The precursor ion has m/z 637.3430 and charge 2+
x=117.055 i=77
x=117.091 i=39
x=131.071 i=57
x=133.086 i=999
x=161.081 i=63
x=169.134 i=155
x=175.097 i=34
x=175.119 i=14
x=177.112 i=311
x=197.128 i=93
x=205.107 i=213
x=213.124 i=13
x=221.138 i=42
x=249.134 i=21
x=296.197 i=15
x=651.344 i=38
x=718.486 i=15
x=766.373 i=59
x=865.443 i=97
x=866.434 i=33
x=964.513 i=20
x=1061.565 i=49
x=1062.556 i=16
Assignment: (+42.01)-AVPVVDAEYLR (confidence 90%)
PTMs: acetylation on the N-terminus | Theoretical neutral mass: 1272.6714 Da | Precursor mass error: +0.0 ppm | Explained intensity: 12% | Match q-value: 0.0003 | Protein match: L-ascorbate peroxidase (LOC100839539, I1I9A3) | Residues: 2-12 | Organism: Brachypodium distachyon
Fragment matches: [(175.119, "y1"), (651.344, "y5"), (766.373, "y6"), (865.443, "y7"), (964.513, "y8"), (1061.565, "y9"), (213.124, "b2")]

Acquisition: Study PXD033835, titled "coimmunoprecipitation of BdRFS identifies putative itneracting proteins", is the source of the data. Species: Brachypodium distachyon. Sample conditions: material: leaf; health: healthy; extract: co-immunoprecipitation eluate, in-gel trypsin digest. enzyme=trypsin. The mass spectrometer used for acquisition was Q Exactive HF. Peaks come from MaxQuant's processed lists, in which most multiply charged fragments are given as 1+.